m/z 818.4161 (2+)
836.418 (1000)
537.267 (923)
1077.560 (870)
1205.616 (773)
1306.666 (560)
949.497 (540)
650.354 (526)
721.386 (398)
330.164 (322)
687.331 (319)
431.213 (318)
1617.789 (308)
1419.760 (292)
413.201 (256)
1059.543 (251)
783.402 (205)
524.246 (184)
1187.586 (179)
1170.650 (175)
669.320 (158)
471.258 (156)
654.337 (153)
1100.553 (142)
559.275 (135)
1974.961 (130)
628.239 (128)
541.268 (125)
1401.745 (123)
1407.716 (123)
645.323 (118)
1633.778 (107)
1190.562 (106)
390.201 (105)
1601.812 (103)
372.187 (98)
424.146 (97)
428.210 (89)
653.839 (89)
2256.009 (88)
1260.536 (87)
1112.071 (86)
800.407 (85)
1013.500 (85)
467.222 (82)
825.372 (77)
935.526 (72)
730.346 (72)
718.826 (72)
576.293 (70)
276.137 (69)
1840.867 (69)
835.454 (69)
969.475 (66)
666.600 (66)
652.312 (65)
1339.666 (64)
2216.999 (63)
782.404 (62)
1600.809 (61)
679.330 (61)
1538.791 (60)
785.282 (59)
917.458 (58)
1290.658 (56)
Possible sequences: {"SELTQQLN[Deamidated]ALFQDK": "99%"}
Chemical formula: C71H114N18O26; Theoretical neutral mass: 1634.8152 Da; Intensity explained: 72%; Backbone bonds with an ion: 10 of 13; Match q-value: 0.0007; Source protein: Apolipoprotein A-IV (APOA4, P06727); Location: 52-65
Ions assigned: 390.201 y3; 537.267 y4; 650.354 y5; 721.386 y6; 836.418 y7; 949.497 y8; 1077.560 y9; 1205.616 y10; 1306.666 y11; 653.839 y11(2+); 1419.760 y12; 330.164 b3; 431.213 b4; 559.275 b5; 687.331 b6; 800.407 b7; 372.187 y3-H2O; 1059.543 y9-H2O; 1187.586 y10-H2O; 645.323 y11-NH3(2+); 1401.745 y12-H2O; 413.201 b4-H2O; 541.268 b5-H2O; 669.320 b6-H2O; 782.404 b7-H2O; 783.402 b7-NH3; 276.137 internal-FQ; 471.258 internal-LTQQ

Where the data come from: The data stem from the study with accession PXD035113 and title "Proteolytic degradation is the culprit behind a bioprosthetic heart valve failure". The sample was prepared from Homo sapiens. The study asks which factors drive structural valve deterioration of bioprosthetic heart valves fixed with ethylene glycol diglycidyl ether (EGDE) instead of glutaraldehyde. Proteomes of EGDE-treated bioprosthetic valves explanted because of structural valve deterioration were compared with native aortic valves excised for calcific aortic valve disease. Enzyme: trypsin. The data come from maXis.